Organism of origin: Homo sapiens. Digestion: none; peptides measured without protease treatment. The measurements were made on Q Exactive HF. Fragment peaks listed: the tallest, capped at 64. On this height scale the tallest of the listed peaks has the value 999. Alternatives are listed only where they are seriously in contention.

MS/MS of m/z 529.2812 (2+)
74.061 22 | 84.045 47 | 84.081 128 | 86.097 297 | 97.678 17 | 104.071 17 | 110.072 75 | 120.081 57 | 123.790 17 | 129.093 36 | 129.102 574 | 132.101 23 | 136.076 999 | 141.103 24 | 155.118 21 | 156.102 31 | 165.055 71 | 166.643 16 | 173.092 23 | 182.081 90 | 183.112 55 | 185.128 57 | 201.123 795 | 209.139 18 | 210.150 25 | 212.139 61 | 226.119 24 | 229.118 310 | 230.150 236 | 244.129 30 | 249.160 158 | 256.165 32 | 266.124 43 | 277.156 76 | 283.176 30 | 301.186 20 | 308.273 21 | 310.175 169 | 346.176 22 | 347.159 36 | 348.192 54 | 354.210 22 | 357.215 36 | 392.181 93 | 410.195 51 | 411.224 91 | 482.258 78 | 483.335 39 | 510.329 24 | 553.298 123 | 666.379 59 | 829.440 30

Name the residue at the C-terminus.
Y = tyrosine.

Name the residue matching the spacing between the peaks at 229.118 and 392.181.
A difference of 163.063 is observed; it matches tyrosine (Y), residue mass 163.063.

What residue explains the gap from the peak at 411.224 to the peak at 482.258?
For a gap of 71.034, the match is alanine (A), with residue mass 71.037.

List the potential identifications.
DLYLAATKY (0.99)

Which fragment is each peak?
- imm T, 74.061
- imm K-NH3, 84.081
- imm L/I, 86.097
- imm Y, 136.076
- int AT, 173.092
- y1, 182.081
- int LA, 185.128
- a2, 201.123
- int TK-H2O, 212.139
- int AAT-H2O, 226.119
- b2, 229.118
- int TK, 230.150
- int AAT, 244.129
- int LAA, 256.165
- y5^2, 277.156
- int ATK-H2O, 283.176
- int ATK, 301.186
- y2, 310.175
- int YLA, 348.192
- int LAAT, 357.215
- b3, 392.181
- y3, 411.224
- y4, 482.258
- y5, 553.298
- y6, 666.379
- y7, 829.440

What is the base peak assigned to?
m/z 136.076 represents imm Y, namely the immonium ion of tyrosine.

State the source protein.
Kelch-like protein 28 (KLHL28, Q9NXS3), residues 151 to 159.

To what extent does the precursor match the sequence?
Taking 529.2819 as the calculated m/z, the error equals -1.2 ppm.